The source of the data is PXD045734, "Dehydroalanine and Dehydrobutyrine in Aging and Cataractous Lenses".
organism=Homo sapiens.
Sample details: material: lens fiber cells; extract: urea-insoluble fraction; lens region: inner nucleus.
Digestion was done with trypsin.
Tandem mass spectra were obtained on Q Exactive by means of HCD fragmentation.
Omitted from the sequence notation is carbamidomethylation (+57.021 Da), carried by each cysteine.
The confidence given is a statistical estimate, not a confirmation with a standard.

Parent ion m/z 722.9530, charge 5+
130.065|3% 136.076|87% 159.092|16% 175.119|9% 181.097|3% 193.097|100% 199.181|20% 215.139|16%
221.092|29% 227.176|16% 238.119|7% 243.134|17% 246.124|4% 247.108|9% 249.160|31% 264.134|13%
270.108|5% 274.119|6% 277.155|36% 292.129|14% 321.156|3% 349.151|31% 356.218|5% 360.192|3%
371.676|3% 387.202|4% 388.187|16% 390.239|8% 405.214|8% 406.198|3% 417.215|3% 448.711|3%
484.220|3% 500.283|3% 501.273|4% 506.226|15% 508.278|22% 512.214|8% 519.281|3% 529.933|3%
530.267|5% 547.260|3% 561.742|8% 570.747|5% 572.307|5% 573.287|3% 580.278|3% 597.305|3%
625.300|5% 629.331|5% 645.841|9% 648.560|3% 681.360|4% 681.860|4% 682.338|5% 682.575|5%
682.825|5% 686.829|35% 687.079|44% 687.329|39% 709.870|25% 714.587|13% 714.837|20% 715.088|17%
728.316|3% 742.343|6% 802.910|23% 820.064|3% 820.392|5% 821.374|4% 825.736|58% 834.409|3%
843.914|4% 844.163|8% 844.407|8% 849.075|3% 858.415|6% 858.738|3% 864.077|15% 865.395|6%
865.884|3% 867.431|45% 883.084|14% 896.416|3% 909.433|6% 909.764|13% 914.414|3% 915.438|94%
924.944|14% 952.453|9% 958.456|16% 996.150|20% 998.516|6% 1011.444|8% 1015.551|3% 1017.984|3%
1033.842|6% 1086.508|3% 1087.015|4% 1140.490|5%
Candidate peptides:
1) GYQYLLEPGDFRHWN[+0.9840]EWGAFQPQMQSLRR, 0.95
Mods: deamidation on N15 | Molecular formula: C165H232N46O45S | Theoretical neutral mass: 3609.7000 Da | Error: +7.9 ppm | Cleavages seen: 19 of 28 | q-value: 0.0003 | Residues the ladder does not order: G1-Y2, F11-R12, N15-E16, P22-R28
Peak assignments: 175.119: y_1, 1015.551: y_8, 508.278: y_8²⁺, 572.307: y_9²⁺, 645.841: y_10²⁺, 681.360: y_11²⁺, 709.870: y_12²⁺, 802.910: y_13²⁺, 924.944: y_15²⁺, 1017.984: y_16²⁺, 1086.508: y_17²⁺, 825.736: y_19³⁺, 864.077: y_20³⁺, 883.084: y_21³⁺, 915.438: y_22³⁺, 958.456: y_23³⁺, 996.150: y_24³⁺, 1033.842: y_25³⁺, 221.092: b_2, 349.151: b_3, 512.214: b_4, 625.300: b_5, 867.431: b_7, 998.516: y_8-NH3, 193.097: a_2, 321.156: a_3, 484.220: a_4, 597.305: a_5, 199.181: int. LL-CO, 215.139: int. LE-CO, 227.176: int. LL, 243.134: int. LE, 249.160: int. YL-CO, 264.134: int. YQ-CO, 270.108: int. PGD, 277.155: int. YL, 292.129: int. YQ, 356.218: int. LLE, 390.239: int. YLL, 405.214: int. QYL, 519.281: int. YLLE, 136.076: imm(Y), 159.092: imm(W), 681.860: y_11²⁺ M+1, 1087.015: y_17²⁺ M+1